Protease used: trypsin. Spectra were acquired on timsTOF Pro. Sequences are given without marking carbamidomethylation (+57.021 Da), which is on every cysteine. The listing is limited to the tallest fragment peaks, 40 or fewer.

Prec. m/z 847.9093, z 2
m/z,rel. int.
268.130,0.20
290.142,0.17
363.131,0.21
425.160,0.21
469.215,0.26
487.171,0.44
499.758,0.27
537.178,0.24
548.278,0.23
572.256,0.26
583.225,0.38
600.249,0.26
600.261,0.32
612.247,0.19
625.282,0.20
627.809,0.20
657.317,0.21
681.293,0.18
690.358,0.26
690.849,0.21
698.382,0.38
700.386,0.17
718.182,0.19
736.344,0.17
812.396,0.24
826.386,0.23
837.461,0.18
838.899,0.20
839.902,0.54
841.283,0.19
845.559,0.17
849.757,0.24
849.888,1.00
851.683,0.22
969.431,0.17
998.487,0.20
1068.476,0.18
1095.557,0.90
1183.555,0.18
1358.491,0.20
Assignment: AEDGNIPYHAPQQVR (high, 99%)
PTMs: none; Elemental formula: C73H111N23O24; Residues whose order the peaks leave open: E2-D3, G4-N5, Y8-H9, P11-R15
Annotated peaks: 469.215 is int. PYHA; 487.171 is b5; 499.758 is y8^2+; 548.278 is y9^2+; 583.225 is b6-NH3; 600.261 is b6; 690.358 is y12^2+; 698.382 is y6; 812.396 is y14^2+; 838.899 is parent-H2O^2+; 1068.476 is b10; 1095.557 is y9